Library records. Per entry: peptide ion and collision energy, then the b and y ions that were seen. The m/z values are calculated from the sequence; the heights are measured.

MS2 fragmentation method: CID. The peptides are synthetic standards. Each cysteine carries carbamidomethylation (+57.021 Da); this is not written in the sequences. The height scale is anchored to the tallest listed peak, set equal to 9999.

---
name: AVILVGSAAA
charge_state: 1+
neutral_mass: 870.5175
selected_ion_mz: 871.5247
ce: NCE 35
mz_values: [376.183, 397.281, 475.251, 496.349, 553.371, 588.335, 640.403, 701.419, 711.440, 782.477, 800.488]
intensity_values: [200, 100, 300, 800, 200, 500, 600, 100, 6000, 9999, 500]
ion: ["y5", "b4", "y6", "b5", "b6", "y7", "b7", "y8", "b8", "b9", "y9"]

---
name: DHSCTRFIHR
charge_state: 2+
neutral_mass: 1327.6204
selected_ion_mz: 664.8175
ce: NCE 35
mz_values: [572.330, 577.762, 607.304, 1154.516]
intensity_values: [100, 300, 9999, 400]
ion: ["y4", "b9²⁺", "y9²⁺", "b9"]

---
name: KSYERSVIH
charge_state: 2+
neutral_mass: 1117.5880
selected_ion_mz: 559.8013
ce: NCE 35
mz_values: [269.161, 425.725, 452.238, 455.261, 482.267, 495.754, 508.240, 611.362, 664.341, 740.405, 751.373, 850.442, 903.468, 963.526, 990.500]
intensity_values: [1100, 200, 500, 400, 1500, 5898, 300, 1000, 300, 600, 100, 1899, 1400, 9999, 3100]
ion: ["y2", "b7²⁺", "y7²⁺", "y4", "b8²⁺", "y8²⁺", "b4", "y5", "b5", "y6", "b6", "b7", "y7", "b8", "y8"]

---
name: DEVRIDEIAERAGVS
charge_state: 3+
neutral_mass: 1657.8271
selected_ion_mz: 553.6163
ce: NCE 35
mz_values: [205.118, 245.077, 262.140, 309.664, 333.177, 344.145, 345.182, 364.682, 401.725, 429.204, 466.246, 485.746, 489.278, 521.264, 523.759, 585.786, 613.330, 618.321, 658.352, 663.836, 689.358, 699.355, 707.886, 728.357, 772.407, 777.400, 802.442, 857.400, 931.484, 970.484, 1041.521]
intensity_values: [400, 400, 300, 100, 400, 100, 1400, 100, 900, 900, 600, 6801, 2700, 3401, 400, 700, 200, 3501, 500, 1500, 3999, 1899, 1600, 8398, 100, 9999, 300, 2300, 300, 1000, 100]
ion: ["y2", "b2", "y3", "y6²⁺", "y4", "b3", "y7²⁺", "b6²⁺", "y8²⁺", "b7²⁺", "y9²⁺", "b8²⁺", "y5", "b9²⁺", "y10²⁺", "b10²⁺", "b5", "y6", "y12²⁺", "b11²⁺", "y7", "b12²⁺", "y13²⁺", "b6", "y14²⁺", "b14²⁺", "y8", "b7", "y9", "b8", "b9"]